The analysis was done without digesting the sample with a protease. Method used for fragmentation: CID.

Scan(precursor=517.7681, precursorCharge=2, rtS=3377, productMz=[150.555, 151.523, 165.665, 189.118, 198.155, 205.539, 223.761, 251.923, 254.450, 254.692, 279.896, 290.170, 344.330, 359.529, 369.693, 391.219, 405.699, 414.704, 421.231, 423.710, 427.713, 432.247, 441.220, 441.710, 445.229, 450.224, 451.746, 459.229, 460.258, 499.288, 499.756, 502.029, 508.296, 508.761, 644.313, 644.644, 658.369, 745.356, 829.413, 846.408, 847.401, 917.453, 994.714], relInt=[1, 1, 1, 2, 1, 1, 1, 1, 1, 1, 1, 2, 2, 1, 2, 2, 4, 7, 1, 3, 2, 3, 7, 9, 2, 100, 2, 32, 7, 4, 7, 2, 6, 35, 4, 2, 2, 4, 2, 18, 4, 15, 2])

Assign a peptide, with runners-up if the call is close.
RLMNETTAV [98%]

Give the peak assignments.
450.224 is b8-18^2, 508.761 is prec-18^2, 459.229 is b8^2, 846.408 is b7, 917.453 is b8, 414.704 is b7-18^2, 644.313 is b5, 745.356 is b6, 423.710 is b7^2, 391.219 is y4, 290.170 is y3

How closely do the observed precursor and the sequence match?
The calculated value is m/z 517.7686, and the resulting error is -0.9 ppm.